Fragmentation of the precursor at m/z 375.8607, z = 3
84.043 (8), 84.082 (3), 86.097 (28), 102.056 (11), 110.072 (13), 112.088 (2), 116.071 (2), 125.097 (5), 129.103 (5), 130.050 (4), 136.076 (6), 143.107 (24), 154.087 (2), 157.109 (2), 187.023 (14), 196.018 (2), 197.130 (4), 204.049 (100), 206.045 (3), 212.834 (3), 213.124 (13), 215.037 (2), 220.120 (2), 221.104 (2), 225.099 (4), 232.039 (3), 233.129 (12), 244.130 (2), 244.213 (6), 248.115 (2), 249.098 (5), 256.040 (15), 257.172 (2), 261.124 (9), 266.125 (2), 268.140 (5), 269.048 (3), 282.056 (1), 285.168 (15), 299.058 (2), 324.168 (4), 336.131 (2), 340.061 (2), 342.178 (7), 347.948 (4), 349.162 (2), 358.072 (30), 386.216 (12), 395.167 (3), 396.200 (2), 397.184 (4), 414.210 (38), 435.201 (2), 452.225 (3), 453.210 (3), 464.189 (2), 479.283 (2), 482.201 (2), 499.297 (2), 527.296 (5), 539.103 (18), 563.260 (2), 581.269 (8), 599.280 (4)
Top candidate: RQELEQHSV
ID confidence: 99%
PTMs: none
Precursor mass error: +2.5 ppm
Share of listed intensity explained: 34%
Cleavages seen: 4 of 8
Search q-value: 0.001
Taxon: Homo sapiens
Order not fixed by the main ion series: R1-Q2, E5-Q6, H7-V9
Fragment assignments: 86.097 = imm. L/I, 102.056 = imm. E, 110.072 = imm. H, 112.088 = imm. R-NH3, 257.172 = a2+, 268.140 = b2-NH3+, 285.168 = b2+, 324.168 = y3-H2O+, 342.178 = y3+, 386.216 = a3+, 395.167 = internal EQH, 396.200 = b3-H2O+, 397.184 = b3-NH3+, 414.210 = b3+, 452.225 = y4-H2O+, 453.210 = y4-NH3+, 482.201 = internal EQHS, 499.297 = a4+, 527.296 = b4+, 581.269 = y5-H2O+, 599.280 = y5+

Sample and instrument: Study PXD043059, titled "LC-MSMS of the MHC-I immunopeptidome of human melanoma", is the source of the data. This one is from Homo sapiens. Experimental condition: extract: MHC class I immunoprecipitated peptides. Which protease was used? None; the peptides were measured undigested. Acquisition instrument: orbitrap.